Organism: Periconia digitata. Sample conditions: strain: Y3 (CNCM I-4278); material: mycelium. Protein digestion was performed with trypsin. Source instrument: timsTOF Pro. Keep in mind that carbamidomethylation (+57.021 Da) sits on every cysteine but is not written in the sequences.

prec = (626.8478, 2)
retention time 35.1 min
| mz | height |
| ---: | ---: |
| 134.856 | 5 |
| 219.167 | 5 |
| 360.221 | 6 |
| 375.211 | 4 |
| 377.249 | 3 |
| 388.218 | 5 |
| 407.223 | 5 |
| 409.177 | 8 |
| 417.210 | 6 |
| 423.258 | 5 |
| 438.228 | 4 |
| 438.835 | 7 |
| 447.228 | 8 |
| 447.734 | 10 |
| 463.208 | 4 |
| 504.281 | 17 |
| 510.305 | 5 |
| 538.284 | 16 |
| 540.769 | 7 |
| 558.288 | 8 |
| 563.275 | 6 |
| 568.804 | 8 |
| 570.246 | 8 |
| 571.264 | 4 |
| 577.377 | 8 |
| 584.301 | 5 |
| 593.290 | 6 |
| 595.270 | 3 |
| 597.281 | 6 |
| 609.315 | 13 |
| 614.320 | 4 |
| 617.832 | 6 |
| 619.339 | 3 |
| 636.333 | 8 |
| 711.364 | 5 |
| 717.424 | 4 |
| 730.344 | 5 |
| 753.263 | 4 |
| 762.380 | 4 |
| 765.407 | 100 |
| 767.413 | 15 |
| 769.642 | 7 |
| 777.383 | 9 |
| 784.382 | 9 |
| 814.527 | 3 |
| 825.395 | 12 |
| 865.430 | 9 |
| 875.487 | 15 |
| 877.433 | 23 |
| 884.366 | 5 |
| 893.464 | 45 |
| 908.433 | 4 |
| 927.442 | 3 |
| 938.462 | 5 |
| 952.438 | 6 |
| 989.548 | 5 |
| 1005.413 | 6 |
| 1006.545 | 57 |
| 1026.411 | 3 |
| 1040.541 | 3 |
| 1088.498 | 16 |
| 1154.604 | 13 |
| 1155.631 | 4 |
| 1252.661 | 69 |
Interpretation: VFLQGVADYLK 99%
Modifications: none
Calculated mass: 1251.6863 Da
Error: -4.2 ppm
Intensity explained: 39%
Bonds covered: 6 of 10
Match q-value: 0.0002
Organism: Periconia digitata
Observed mass: 1251.681 Da
Order not fixed by the main ion series: V1-F2, G5-V6, Y9-K11
Annotated peaks:
| m/z | ion |
|---|---|
| 423.258 | y3 |
| 538.284 | y4 |
| 609.315 | y5 |
| 765.407 | y7 |
| 893.464 | y8 |
| 447.228 | y8²⁺ |
| 1006.545 | y9 |
| 360.221 | b3 |
| 438.228 | y8-H2O²⁺ |
| 568.804 | y10-NH3²⁺ |
| 617.832 | precursor-H2O²⁺ |